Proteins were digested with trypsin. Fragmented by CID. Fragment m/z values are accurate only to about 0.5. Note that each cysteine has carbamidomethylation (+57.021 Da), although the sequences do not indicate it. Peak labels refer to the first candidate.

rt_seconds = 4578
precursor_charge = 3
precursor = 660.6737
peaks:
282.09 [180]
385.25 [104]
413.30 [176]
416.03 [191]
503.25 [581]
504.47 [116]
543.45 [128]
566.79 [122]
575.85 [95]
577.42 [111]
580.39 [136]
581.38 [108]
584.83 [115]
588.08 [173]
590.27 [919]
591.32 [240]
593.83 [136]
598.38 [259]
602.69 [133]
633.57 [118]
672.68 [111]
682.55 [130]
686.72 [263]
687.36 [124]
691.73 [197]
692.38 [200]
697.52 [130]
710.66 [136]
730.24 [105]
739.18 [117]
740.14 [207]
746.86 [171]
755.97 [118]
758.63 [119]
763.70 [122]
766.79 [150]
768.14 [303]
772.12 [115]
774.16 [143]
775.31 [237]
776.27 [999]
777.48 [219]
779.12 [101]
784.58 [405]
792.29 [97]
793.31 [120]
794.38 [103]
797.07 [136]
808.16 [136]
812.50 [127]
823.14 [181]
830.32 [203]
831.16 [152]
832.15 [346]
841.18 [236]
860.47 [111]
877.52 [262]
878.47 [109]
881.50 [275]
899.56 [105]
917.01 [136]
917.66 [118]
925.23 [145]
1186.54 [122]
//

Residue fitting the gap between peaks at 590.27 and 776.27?
A gap of 186.00 fits tryptophan (W), residue mass 186.08.

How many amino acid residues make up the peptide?
It has 17 residues.

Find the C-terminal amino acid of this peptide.
Arginine, R.

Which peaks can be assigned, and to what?
503.25 (y4), 590.27 (y5 +S), 776.27 (y6 +W), 877.52 (y7 +T), 575.85 (y9 2+ +SW), 691.73 (y11 2+ +TM), 755.97 (y12 2+ +Q), 784.58 (y13 2+ +G), 841.18 (y14 2+ +I), 413.30 (b4), 598.38 (b6 +GQ), 830.32 (b8 +TM), 602.69 (b11 2+ +SWT), 832.15 (y14-H2O 2+), 282.09 (b3-H2O), 580.39 (b6-H2O), 416.03 (y3 or b8 2+), 591.32 (y5 13C), 878.47 (y7 13C)

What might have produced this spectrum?
ISVIGQTMSWTWSSLQR, probability 0.99

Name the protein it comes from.
Leucine-rich repeat transmembrane neuronal protein 3 (Lrrtm3, Q8BZ81, Mus musculus), residues 241 to 257 (other genes whose proteins hold it: 1).

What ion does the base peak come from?
Peak at m/z 776.27, assigned y6: the last 6 residues (WSSLQR), charge 1+.